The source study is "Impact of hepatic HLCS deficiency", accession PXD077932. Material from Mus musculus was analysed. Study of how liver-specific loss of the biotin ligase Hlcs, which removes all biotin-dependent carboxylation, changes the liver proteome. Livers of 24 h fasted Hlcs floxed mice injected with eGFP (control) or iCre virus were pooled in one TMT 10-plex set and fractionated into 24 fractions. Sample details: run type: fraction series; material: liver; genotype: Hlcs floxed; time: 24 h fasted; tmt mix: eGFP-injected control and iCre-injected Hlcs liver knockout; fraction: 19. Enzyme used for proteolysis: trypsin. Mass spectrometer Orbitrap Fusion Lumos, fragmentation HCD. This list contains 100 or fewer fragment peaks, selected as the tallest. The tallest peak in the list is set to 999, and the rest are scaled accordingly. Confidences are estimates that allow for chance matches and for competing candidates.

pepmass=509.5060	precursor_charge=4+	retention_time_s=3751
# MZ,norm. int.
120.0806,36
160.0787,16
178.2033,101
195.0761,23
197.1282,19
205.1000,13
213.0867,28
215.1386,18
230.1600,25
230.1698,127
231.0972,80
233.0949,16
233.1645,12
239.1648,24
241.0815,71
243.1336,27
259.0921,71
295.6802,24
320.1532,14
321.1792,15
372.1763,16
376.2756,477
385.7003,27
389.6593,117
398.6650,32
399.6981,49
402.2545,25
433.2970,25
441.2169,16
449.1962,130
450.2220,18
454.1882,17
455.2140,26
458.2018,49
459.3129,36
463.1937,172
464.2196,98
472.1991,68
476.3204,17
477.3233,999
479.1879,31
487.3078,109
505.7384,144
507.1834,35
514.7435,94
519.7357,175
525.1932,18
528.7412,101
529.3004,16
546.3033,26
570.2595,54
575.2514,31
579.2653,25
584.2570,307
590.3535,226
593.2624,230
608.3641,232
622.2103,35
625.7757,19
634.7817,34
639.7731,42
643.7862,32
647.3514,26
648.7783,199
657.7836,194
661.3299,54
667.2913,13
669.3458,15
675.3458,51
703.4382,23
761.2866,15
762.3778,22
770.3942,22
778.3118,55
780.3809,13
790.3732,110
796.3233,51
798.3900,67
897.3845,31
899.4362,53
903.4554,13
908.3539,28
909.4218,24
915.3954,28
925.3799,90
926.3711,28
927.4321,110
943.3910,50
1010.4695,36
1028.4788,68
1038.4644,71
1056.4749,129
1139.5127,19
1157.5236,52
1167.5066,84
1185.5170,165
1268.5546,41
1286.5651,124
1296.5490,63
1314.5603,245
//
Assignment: EEEHDRFLEEIMTK(tmt) - confident
Formula: C85[13C]4H140N21[15N]O30S | Error: +0.9 ppm | Bonds covered: 10 of 13 | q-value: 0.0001 | From protein: Inosine-5'-monophosphate dehydrogenase 2 (Impdh2, P24547) | Species: Mus musculus | Measured neutral mass: 2033.995 Da | Residues the ladder does not order: E3-H4, D5-R6
Annotated peaks:
ion	m/z
immonium F	120.0806
MT-CO internal	205.1000
LE-CO internal	215.1386
y2-H2O++	230.1600
intact tag	230.1698
a2	231.0972
MT internal	233.0949
y2++	239.1648
b2-H2O	241.0815
LE internal	243.1336
b2	259.0921
y3-H2O++	295.6802
LEE internal	372.1763
y1	376.2756
b6-H2O++	389.6593
b6++	398.6650
y2-H2O	459.3129
b7-H2O++	463.1937
b7++	472.1991
y2	477.3233
b4-H2O	507.1834
b8-H2O++	519.7357
b4	525.1932
b8++	528.7412
RFLE internal	546.3033
b9-H2O++	584.2570
y3-H2O	590.3535
b9++	593.2624
y3	608.3641
b5-H2O	622.2103
b10-H2O++	648.7783
b10++	657.7836
y4-H2O	703.4382
b6-H2O	778.3118
b6	796.3233
a7	915.3954
b7-H2O	925.3799
b7-NH3	926.3711
b7	943.3910
a8	1028.4788
b8-H2O	1038.4644
b8	1056.4749
a9	1157.5236
b9-H2O	1167.5066
b9	1185.5170
a10	1286.5651
b10-H2O	1296.5490
b10	1314.5603